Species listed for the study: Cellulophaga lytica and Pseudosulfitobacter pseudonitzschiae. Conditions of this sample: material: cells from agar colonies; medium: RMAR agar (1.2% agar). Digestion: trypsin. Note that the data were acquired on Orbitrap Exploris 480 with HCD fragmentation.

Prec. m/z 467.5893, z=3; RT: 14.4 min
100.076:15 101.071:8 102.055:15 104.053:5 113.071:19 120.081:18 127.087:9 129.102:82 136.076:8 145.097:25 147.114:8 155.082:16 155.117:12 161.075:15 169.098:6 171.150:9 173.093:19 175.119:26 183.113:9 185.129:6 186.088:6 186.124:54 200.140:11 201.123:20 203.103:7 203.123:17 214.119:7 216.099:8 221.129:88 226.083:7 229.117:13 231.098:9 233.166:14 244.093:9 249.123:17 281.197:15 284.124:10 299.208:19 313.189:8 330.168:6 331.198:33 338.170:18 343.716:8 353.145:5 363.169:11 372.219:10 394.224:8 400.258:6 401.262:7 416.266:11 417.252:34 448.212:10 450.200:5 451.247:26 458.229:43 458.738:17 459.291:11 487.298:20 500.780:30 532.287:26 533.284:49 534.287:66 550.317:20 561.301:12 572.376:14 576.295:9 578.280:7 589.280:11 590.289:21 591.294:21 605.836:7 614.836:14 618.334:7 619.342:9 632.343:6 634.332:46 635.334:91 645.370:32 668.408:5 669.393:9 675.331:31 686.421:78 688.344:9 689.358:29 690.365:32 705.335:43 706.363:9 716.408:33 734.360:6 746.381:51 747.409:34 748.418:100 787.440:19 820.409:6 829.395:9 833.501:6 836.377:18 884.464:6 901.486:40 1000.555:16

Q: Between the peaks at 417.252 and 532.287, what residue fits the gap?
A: With a residue mass of 115.027, aspartate (D) matches the gap of 115.035.

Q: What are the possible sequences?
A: ATEVVNAAIDNKR
How sure: 0.99
Other possibilities: nothing close

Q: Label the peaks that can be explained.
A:
102.055	Imm-E
145.097	a2
155.082	b2-H2O
173.093	b2
175.119	y1
284.124	b3-H2O
394.224	y7++
417.252	y3
451.247	y8++
500.780	y9++
532.287	y4
550.317	y10++
605.836	y11-H2O++
614.836	y11++
645.370	y5
716.408	y6
787.440	y7
884.464	y8-NH3
901.486	y8
1000.555	y9
Likely also present: TFNLKPSK, charge 2, m/z 467.77; its peaks: y1 147.114, b2 249.123, y3 331.198, b3 363.169, y4 459.291, y5 572.376, y6 686.421